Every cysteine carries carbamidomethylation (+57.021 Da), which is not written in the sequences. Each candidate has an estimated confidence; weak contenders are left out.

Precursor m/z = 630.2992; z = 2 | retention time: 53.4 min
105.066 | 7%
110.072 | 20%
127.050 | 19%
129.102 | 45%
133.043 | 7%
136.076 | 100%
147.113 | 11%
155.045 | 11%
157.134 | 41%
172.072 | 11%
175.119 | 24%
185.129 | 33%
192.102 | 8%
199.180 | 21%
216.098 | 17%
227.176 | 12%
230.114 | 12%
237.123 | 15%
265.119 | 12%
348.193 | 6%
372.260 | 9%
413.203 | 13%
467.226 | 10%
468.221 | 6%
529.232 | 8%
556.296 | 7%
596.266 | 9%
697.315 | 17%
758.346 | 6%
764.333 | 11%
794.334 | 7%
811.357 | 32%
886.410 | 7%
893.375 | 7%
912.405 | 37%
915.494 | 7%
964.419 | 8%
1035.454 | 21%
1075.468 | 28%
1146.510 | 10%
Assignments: 175.119 y1, 467.226 y3, 596.266 y4, 697.315 y5, 811.357 y6, 912.405 y7, 1075.468 y8, 1146.510 y9, 185.129 b2, 348.193 b3, 794.334 y6-NH3, 529.232 y8-H2O++, 157.134 a2, 216.098 int. TN, 237.123 int. YT-CO, 265.119 int. YT, 136.076 Imm-Y
Ranking:
1) LAYTNTEYER | 0.99
Mods: none | Precursor mass error: +0.7 ppm | Explained intensity: 59% | Backbone bonds with an ion: 8 of 9 | From protein: glutathione transferase (NEMVEDRAFT_v1g226731, A7S182) | Organism: Nematostella vectensis | Precursor neutral mass: 1258.584 Da | Residues whose order the peaks leave open: Y8-E9

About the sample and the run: organism=Nematostella vectensis. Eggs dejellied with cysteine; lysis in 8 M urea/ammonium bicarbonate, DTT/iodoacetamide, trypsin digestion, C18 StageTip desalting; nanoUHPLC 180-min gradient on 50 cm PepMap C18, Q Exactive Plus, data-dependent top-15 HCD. Digestion protease: trypsin. The spectra were recorded with HCD fragmentation.